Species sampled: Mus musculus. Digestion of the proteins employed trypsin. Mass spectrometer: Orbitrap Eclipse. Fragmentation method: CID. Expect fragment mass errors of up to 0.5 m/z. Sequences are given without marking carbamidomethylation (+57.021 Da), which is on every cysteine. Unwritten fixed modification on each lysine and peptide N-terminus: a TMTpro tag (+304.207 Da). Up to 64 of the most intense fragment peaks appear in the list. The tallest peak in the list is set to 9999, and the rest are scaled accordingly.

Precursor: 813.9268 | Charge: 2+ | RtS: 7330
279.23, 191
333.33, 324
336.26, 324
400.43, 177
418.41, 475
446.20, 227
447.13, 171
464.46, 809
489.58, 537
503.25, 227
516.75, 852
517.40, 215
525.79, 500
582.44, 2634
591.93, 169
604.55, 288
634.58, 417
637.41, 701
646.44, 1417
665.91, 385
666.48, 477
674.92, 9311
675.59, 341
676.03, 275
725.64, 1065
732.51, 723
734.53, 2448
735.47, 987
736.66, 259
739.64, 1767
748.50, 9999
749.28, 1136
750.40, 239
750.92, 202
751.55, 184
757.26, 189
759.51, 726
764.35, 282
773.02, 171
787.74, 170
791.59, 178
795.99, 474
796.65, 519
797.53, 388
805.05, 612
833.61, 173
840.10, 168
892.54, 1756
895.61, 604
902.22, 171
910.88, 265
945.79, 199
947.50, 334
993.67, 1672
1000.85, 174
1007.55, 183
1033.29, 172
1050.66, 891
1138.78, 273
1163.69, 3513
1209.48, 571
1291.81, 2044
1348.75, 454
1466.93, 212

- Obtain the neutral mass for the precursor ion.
  A neutral mass of 1625.839 Da follows from (m/z − 1.00728) × 2.

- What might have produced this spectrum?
  LADQCTGLQGFL - 99%

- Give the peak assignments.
  336.26: y3, 418.41: b1, 464.46: y4, 489.58: b2, 604.55: b3, 634.58: y6, 732.51: b4, 805.05: p-H2O++, 892.54: b5, 895.61: y8, 993.67: b6, 1050.66: b7, 1138.78: y10, 1163.69: b8, 1291.81: b9, 1348.75: b10

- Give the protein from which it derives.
  Tubulin alpha-1A chain (Tuba1a, P68369), residues 125 to 136 (not unique: other genes encoding it, 3).

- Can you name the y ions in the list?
  y3, y4, y6, y8 and y10.

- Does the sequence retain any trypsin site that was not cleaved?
  No missed cleavages.